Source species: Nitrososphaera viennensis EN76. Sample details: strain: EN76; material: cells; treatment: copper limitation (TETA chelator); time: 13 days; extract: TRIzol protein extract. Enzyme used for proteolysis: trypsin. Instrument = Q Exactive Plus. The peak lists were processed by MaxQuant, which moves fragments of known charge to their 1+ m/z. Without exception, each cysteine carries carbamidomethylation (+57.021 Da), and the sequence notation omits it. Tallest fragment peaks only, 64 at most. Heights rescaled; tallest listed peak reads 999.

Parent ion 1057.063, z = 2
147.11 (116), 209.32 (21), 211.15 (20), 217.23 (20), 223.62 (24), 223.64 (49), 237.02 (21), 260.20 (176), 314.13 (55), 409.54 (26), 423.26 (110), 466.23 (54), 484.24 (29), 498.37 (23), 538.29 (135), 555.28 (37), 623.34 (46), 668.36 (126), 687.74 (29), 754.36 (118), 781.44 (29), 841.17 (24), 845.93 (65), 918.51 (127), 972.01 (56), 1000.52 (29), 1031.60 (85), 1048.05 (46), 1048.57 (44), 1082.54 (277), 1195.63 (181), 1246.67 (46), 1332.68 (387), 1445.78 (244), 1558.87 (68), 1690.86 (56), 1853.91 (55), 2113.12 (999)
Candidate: IGPTDALLHLSQITDDYLK
P(correct): 99%
Alternative assignments: none found
Mods: none | Formula: C95H153N23O31 | Matched intensity: 92% | Cleavages seen: 14 of 18
Labelled peaks:
y1: 147.11
y2: 260.20
int(PTD): 314.13
y3: 423.26
b5-H2O: 466.23
b5: 484.24
y4: 538.29
b6: 555.28
b7: 668.36
y6: 754.36
b8: 781.44
b16(2+): 845.93
b9: 918.51
y17(2+): 972.01
y18(2+): 1000.52
b10: 1031.60
p-H2O(2+): 1048.05
p-NH3(2+): 1048.57
y9: 1082.54
y10: 1195.63
b12: 1246.67
y11: 1332.68
y12: 1445.78
y13: 1558.87
b16: 1690.86
b17: 1853.91
p: 2113.12